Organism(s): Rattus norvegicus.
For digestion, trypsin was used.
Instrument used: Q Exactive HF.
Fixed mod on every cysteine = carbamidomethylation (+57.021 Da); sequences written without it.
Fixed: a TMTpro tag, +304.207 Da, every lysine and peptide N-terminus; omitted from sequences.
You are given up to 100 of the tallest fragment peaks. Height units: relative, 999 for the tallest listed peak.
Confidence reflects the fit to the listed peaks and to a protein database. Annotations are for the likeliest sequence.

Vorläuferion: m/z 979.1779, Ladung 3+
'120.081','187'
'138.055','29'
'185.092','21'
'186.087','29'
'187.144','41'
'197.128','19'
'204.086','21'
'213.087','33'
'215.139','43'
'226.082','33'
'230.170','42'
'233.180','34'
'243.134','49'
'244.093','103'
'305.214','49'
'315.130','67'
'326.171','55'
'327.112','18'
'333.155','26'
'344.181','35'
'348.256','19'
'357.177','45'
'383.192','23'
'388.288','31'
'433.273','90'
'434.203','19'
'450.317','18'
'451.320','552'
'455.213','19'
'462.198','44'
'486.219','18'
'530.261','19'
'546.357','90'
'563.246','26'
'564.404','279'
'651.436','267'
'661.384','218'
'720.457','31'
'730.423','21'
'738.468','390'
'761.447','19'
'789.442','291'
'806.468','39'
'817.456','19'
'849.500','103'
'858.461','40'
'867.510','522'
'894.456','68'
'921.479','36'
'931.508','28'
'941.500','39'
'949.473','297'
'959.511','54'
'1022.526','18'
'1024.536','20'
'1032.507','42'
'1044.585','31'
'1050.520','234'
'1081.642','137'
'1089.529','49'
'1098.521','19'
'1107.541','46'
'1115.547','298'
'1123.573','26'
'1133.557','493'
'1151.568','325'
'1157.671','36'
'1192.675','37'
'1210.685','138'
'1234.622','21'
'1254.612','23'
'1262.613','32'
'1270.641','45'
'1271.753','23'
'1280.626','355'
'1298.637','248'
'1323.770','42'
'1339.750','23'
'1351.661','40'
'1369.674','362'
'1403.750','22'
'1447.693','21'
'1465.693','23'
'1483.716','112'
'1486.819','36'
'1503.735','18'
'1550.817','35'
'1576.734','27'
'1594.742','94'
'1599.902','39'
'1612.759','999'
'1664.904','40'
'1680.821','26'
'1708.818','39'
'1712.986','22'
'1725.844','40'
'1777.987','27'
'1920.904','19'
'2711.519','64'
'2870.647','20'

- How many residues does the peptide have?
  20 residues long.

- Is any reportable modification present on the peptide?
  None.

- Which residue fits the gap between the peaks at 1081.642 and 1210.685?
  Between the peaks lies a gap of 129.043, matching glutamate (E), for which the residue mass is 129.043.

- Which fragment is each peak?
  451.320 = y1; 564.404 = y2; 651.436 = y3; 738.468 = y4; 867.510 = y5; 1081.642 = y7; 1210.685 = y8; 1323.770 = y9; 433.273 = b1; 546.357 = b2; 661.384 = b3; 789.442 = b4; 949.473 = b5; 1050.520 = b6; 1151.568 = b7; 1298.637 = b8; 1369.674 = b9; 1483.716 = b10; 1612.759 = b11; 1725.844 = b12; 720.457 = y4-H2O; 849.500 = y5-H2O; 1192.675 = y8-H2O; 1032.507 = b6-H2O; 1133.557 = b7-H2O; 1280.626 = b8-H2O; 1351.661 = b9-H2O; 1465.693 = b10-H2O; 1594.742 = b11-H2O; 1708.818 = b12-NH3; 761.447 = a4; 921.479 = a5; 1022.526 = a6; 1123.573 = a7; 1270.641 = a8; 186.087 = int(AN); 187.144 = int(TI-CO); 197.128 = int(TI-H2O); 215.139 = int(TI); 243.134 = int(EI); 244.093 = int(DQ); 315.130 = int(ANE); 326.171 = int(IET-H2O); 333.155 = int(FAN); 344.181 = int(IET); 357.177 = int(LDQ); 434.203 = int(TFAN); 462.198 = int(FANE); 486.219 = int(NEIE); 120.081 = imm F; 305.214 = tag ion

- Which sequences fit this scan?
  QLDQCTTFANEIETIESSLK
ID confidence: near certain

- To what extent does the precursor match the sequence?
  Taking 979.1787 as the calculated m/z, the error equals -0.8 ppm.

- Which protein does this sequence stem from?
  Utrophin (Utrn, G3V7L1), residues 1055 to 1074.

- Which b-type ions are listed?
  b1, b2, b3, b4, b5, b6, b7, b8, b9, b10, b11 and b12.